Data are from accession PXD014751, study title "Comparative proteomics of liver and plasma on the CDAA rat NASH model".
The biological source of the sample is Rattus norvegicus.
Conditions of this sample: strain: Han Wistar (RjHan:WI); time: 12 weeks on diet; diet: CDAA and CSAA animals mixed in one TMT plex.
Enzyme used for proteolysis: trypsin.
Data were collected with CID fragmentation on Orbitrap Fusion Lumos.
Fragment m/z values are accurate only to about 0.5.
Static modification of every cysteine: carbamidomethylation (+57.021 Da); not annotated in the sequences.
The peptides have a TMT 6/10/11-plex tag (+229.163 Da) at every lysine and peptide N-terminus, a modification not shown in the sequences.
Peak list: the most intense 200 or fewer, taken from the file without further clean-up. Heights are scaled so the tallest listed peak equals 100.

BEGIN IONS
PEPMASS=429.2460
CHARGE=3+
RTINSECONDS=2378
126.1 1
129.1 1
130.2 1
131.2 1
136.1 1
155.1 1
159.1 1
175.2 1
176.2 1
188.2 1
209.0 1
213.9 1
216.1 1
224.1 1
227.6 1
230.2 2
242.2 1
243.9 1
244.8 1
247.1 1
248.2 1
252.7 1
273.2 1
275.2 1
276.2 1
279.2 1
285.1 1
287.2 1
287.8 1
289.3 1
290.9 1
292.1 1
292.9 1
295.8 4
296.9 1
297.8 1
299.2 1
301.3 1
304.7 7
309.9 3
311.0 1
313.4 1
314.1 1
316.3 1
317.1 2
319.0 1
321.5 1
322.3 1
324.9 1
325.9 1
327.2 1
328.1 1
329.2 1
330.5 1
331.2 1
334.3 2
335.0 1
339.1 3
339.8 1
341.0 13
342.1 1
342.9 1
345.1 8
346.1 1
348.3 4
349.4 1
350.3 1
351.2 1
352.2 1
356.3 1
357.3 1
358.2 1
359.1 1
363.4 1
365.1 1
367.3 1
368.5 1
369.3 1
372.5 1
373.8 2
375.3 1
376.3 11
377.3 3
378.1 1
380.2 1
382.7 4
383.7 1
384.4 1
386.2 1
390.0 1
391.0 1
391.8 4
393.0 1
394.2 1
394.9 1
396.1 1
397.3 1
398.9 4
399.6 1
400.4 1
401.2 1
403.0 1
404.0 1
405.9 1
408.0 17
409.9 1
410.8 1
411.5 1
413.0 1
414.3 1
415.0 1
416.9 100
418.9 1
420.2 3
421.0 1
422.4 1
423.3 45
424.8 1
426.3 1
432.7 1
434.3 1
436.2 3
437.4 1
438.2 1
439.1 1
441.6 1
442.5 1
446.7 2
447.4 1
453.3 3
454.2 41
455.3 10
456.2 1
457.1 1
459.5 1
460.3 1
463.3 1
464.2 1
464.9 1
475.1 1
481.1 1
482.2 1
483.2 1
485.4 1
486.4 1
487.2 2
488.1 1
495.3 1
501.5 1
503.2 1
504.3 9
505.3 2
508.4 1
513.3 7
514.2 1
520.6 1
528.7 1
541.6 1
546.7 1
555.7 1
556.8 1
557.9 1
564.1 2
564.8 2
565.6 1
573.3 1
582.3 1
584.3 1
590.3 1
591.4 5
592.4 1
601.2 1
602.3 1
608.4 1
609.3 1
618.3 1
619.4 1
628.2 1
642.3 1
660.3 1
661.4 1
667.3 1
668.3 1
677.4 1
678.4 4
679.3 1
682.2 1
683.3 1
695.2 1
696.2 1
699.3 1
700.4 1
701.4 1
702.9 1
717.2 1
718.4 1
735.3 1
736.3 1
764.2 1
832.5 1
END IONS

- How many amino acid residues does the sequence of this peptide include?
  Number of residues: 8.

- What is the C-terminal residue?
  Lysine, symbol K.

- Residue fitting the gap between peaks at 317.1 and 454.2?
  The spacing of 137.1 matches histidine (H), whose residue mass is 137.1.

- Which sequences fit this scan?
  SHPGSSQK, probability 0.99

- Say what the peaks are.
  304.7  b4++
317.1  b1
348.3  b5++
376.3  y1
377.3  y1 M+1
382.7  b6-H2O++
391.8  b6++
408.0  y6-H2O++
416.9  y6++
423.3  precursor-H2O+++
436.2  b2-H2O
437.4  b2-H2O M+1
446.7  b7-H2O++
454.2  b2
455.3  b2 M+1
504.3  y2
505.3  y2 M+1
591.4  y3
592.4  y3 M+1
678.4  y4
679.3  y4 M+1